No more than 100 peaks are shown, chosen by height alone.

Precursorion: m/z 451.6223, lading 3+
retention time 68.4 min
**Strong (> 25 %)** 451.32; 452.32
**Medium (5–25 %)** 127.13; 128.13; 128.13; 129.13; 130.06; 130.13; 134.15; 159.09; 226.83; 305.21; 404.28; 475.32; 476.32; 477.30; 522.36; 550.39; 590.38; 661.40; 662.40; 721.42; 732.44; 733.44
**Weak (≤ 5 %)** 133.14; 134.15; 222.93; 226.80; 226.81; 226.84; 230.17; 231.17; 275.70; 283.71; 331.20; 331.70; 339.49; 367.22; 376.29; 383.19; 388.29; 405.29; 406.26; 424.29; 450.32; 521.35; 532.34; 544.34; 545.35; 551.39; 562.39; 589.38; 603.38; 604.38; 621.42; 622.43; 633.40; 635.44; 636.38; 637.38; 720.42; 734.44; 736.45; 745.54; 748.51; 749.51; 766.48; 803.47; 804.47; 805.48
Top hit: [+304.2071]-VAWAAVK[+304.2071]
Confidence: 90%
Molecular formula: C52[13C]14H107N11[15N]4O14 | Theoretical neutral mass: 1351.8473 Da | Share of listed intensity explained: 32% | Backbone bonds with an ion: 5 of 6 | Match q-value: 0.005 | Neutral mass: 1351.845 Da
Assigned peaks:
reporter: 127.13
reporter: 128.13
reporter: 128.13
reporter: 129.13
reporter: 130.13
reporter: 133.14
reporter: 134.15
reporter: 134.15
imm W: 159.09
y2++: 275.70
whole tag: 305.21
a1+: 376.29
b1+: 404.28
b1+ M+1: 405.29
b2+: 475.32
b2+ M+1: 476.32
y2+: 550.39
y2+ M+1: 551.39
y3+: 621.42
a3+: 633.40
b3+: 661.40
b4+: 732.44
b5+: 803.47

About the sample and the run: Digestion protease: trypsin. MS/MS acquired on Orbitrap Fusion Lumos.